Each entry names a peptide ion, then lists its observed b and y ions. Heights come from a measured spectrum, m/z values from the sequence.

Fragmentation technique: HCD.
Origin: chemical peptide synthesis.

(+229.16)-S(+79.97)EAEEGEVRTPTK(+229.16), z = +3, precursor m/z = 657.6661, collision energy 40
(287.692) 13.0 [y3++]
(338.216) 3.0 [y4++]
(376.276) 48.0 [y1]
(397.169) 14.0 [b1]
(416.266) 7.0 [y5++]
(465.800) 100.0 [y6++]
(477.323) 21.0 [y2]
(526.211) 6.0 [b2]
(558.832) 34.0 [y8++]
(574.376) 75.0 [y3]
(597.248) 8.0 [b3]
(623.354) 26.0 [y9++]
(675.424) 34.0 [y4]
(687.875) 6.0 [y10++]
(723.393) 21.0 [y11++]
(726.291) 10.0 [b4]
(787.915) 10.0 [y12++]
(855.333) 4.0 [b5]
(912.355) 5.0 [b6]
(1041.397) 7.0 [b7]

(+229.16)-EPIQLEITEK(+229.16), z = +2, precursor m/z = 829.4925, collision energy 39
(359.213) 100.0 [b1]
(376.276) 36.0 [y1]
(456.266) 14.0 [b2]
(505.318) 14.0 [y2]
(569.350) 13.0 [b3]
(606.366) 27.0 [y3]
(650.390) 1.0 [y9++]
(697.408) 16.0 [b4]
(719.450) 16.0 [y4]
(810.492) 7.0 [b5]
(848.493) 12.0 [y5]
(939.535) 12.0 [b6]
(961.577) 10.0 [y6]
(1052.619) 4.0 [b7]
(1089.635) 5.0 [y7]
(1153.667) 2.0 [b8]
(1202.719) 1.0 [y8]
(1282.709) 2.0 [b9]
(1299.772) 14.0 [y9]

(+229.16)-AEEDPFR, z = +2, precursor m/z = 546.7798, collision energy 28
(175.119) 9.0 [y1]
(301.207) 1.0 [b1]
(419.240) 100.0 [y3]
(430.250) 2.0 [b2]
(534.267) 2.0 [y4]
(559.292) 3.0 [b3]
(674.319) 62.0 [b4]
(918.441) 2.0 [b6]